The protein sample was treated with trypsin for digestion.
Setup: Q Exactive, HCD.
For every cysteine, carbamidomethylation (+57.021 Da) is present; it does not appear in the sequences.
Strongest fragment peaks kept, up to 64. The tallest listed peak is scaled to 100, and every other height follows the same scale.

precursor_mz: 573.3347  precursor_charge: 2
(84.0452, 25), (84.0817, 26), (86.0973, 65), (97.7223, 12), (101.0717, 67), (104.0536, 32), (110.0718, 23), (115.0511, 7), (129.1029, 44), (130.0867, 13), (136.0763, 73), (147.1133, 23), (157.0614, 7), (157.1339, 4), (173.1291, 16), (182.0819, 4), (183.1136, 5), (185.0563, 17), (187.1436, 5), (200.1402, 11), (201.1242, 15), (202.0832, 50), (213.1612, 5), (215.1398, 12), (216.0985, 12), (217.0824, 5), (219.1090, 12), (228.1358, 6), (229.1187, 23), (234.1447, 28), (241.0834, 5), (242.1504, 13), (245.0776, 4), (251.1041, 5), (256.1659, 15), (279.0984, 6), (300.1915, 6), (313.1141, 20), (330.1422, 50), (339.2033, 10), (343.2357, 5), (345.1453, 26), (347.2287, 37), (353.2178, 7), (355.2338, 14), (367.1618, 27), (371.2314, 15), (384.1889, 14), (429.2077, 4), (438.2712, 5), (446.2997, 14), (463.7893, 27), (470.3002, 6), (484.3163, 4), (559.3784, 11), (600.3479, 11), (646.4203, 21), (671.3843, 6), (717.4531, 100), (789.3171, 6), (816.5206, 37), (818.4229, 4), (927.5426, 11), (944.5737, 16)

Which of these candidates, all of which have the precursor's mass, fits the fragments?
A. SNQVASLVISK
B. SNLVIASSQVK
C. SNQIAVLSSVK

Candidate A. Matched b and y ions: 12 for A, 3 for B and 5 for C.

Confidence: very high
Labelled peaks: 84.0452 imm Q-NH3, 84.0817 imm K-NH3, 86.0973 imm L/I, 101.0717 imm Q, 129.1029 y1-H2O+, 130.0867 y1-NH3+, 147.1133 y1+, 173.1291 internal SL-CO, 183.1136 internal SL-H2O, 185.0563 b2-NH3+, 200.1402 internal QV-CO, 201.1242 internal SL, 202.0832 b2+, 213.1612 internal LV, 228.1358 internal QV, 234.1447 y2+, 300.1915 internal SLV, 313.1141 b3-NH3+, 330.1422 b3+, 347.2287 y3+, 371.2314 internal VASL, 429.2077 b4+, 446.2997 y4+, 463.7893 y9-H2O++, 559.3784 y5+, 646.4203 y6+, 717.4531 y7+, 816.5206 y8+, 927.5426 y9-NH3+, 944.5737 y9+